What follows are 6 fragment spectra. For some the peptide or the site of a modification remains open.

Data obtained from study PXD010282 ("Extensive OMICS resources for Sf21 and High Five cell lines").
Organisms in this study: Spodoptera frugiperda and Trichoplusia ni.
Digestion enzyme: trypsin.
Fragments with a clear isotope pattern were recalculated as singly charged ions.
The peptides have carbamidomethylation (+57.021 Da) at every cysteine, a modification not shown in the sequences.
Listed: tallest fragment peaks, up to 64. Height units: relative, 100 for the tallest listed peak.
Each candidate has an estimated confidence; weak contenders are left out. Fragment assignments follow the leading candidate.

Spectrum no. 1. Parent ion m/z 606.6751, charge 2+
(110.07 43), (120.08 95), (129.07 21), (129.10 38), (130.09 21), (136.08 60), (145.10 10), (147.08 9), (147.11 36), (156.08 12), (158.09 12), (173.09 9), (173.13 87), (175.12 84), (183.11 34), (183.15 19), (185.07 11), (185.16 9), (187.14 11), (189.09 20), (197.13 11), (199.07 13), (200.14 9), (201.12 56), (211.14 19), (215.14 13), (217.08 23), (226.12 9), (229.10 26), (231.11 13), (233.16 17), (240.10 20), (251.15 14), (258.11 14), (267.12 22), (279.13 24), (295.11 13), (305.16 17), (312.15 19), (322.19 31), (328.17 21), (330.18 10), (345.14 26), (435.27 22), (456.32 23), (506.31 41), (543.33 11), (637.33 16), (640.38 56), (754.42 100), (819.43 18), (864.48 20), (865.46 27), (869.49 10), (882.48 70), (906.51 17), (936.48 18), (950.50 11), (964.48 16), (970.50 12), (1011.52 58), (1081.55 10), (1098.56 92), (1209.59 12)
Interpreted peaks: -
Best candidate: no peptide assigned
Observed mass: 1211.336 Da

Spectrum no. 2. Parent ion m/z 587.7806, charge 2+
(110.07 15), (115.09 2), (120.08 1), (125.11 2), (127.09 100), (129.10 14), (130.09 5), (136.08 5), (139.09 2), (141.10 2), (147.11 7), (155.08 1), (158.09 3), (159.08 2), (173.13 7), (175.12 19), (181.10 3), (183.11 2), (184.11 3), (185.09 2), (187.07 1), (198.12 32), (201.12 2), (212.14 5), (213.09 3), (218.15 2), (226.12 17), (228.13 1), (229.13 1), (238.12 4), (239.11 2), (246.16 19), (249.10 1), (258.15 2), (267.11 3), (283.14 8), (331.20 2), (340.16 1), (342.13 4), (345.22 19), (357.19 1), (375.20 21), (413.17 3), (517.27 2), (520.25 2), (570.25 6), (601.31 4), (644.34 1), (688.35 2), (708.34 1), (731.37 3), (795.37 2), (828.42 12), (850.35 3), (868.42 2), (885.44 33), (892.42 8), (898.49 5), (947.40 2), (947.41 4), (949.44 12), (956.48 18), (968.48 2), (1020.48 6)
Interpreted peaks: -
Best candidate: no peptide assigned
Observed mass: 1173.547 Da

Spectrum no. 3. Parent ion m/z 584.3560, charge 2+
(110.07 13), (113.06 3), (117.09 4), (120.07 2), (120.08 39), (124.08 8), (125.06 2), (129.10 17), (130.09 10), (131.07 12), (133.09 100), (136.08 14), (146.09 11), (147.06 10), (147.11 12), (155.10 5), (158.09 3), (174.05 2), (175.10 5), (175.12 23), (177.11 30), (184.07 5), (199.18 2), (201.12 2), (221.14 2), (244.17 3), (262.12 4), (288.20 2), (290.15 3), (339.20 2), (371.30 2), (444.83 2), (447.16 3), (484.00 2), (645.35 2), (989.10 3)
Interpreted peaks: -
Best candidate: unassigned
Observed mass: 1166.697 Da

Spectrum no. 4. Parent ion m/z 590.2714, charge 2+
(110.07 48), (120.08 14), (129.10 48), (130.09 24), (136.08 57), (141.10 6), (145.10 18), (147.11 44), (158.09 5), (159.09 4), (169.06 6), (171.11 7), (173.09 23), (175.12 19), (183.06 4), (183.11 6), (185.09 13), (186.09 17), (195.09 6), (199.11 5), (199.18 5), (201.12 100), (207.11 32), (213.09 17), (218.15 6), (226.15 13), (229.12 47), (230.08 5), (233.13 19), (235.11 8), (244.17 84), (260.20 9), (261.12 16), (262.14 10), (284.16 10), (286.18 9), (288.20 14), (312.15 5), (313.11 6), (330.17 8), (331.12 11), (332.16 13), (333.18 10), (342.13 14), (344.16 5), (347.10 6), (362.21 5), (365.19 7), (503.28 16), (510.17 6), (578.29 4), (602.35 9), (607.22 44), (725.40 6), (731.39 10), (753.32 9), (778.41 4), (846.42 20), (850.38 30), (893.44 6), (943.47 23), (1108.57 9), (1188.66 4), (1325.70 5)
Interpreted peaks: 147.11: y1 +K; 244.17: y2 +P; 753.32: y6; 850.38: y7 +P; 229.12: b2 +DL; 330.17: b3 +T; 129.10: y1-H2O; 130.09: y1-NH3; 226.15: y2-H2O; 312.15: b3-H2O; 201.12: a2; 332.16: int. PYA; 347.10: int. ACD; 510.17: int. YACD; 607.22: int. PYACD; 136.08: Y immonium
Best candidate: DLTPYACDPK
Match confidence: 0.80
Observed mass: 1178.528 Da

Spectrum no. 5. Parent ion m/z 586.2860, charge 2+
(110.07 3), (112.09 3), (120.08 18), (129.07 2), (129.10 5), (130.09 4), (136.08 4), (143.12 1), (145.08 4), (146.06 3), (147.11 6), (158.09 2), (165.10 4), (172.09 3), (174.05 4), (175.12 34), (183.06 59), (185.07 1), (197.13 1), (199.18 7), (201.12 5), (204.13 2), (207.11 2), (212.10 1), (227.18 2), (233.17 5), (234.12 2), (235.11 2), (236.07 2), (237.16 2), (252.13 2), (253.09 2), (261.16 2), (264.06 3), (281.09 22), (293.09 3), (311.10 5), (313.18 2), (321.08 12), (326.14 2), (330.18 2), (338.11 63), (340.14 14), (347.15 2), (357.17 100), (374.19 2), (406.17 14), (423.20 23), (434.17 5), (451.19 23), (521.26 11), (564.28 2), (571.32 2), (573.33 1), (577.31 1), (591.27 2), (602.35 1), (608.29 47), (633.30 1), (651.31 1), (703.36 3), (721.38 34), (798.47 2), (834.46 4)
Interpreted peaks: -
Best candidate: no peptide assigned
Observed mass: 1170.557 Da

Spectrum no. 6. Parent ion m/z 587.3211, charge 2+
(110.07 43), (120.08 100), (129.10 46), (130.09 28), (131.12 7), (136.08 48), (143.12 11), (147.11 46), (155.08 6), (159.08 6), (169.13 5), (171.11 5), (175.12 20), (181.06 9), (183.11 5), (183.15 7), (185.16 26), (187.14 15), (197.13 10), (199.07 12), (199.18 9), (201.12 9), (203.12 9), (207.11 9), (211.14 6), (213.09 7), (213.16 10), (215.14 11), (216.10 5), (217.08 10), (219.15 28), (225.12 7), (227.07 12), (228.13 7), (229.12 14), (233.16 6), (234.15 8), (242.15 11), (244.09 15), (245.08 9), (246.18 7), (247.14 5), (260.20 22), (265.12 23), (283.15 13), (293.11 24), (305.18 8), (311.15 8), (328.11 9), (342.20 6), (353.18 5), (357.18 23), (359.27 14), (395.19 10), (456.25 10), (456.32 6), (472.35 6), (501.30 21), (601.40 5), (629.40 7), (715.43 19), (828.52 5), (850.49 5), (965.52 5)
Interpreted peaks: 147.11: y1 +K; 260.20: y2 +L; 359.27: y3 +V; 472.35: y4 +I; 601.40: y5 +E; 715.43: y6 +N; 828.52: y7 +L; 245.08: b2 +ED; 129.10: y1-H2O; 130.09: y1-NH3; 227.07: b2-H2O; 328.11: b3-H2O; 217.08: a2; 342.20: int. EIV; 357.18: int. LNE
Best candidate: EDTLNEIVLK
Match confidence: 0.99
Share of listed intensity explained: 28% | Observed mass: 1172.628 Da